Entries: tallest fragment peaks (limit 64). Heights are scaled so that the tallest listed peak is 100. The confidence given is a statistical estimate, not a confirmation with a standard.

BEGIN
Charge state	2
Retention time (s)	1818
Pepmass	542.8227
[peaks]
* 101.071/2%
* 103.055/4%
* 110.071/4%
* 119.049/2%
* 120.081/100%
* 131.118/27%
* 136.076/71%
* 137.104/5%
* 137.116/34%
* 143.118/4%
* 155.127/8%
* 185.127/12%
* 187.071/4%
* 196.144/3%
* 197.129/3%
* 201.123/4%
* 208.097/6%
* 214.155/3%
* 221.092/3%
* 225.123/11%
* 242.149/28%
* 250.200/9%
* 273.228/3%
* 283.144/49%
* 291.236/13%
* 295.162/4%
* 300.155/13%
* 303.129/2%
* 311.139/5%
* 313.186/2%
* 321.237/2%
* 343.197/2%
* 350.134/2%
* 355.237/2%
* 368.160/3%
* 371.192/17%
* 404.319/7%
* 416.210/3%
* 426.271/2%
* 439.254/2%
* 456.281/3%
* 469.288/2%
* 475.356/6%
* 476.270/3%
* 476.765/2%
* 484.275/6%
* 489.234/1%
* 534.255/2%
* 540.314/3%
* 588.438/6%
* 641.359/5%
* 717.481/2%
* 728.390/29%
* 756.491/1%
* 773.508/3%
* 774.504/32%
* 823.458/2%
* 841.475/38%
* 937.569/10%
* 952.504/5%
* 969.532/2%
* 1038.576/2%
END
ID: FYGELALK[+8.0142]K[+8.0142] (confident)
PTMs: a heavy SILAC label on K8 and a heavy SILAC label on K9
Formula: C40[13C]12H81N7[15N]4O13
Theoretical neutral mass: 1083.6299 Da
Mass error: +0.8 ppm
Backbone bonds with an ion: 8 of 8
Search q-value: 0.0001
Source protein: DNA-dependent protein kinase catalytic subunit (PRKDC, P78527)
Observed mass: 1083.631 Da
Order not shown by the fragments: none
Matched peaks: 120.081 Imm-F | 136.076 Imm-Y | 137.116 y(1)-H2O | 155.127 y(1) | 185.127 int LA | 187.071 int GE | 221.092 int YG | 250.200 int LK[+8.0142] | 283.144 a(2) | 291.236 y(2) | 300.155 int GEL | 311.139 b(2) | 321.237 int ALK[+8.0142] | 350.134 int YGE | 368.160 b(3) | 371.192 int GELA | 404.319 y(3) | 469.288 y(8)++ | 475.356 y(4) | 588.438 y(5) | 717.481 y(6) | 756.491 y(7)-H2O | 774.504 y(7) | 937.569 y(8)

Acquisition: Organism of origin: Homo sapiens. Sample details: strain: HEK293T; material: nuclear extract pull-down; extract: mononucleosome pull-down, in-gel digest; bait: H2AK119ub1 mononucleosome and unmodified H2A mononucleosome mixed. The digestion used trypsin. The fragmentation method was HCD, and the measurements were made on Q Exactive.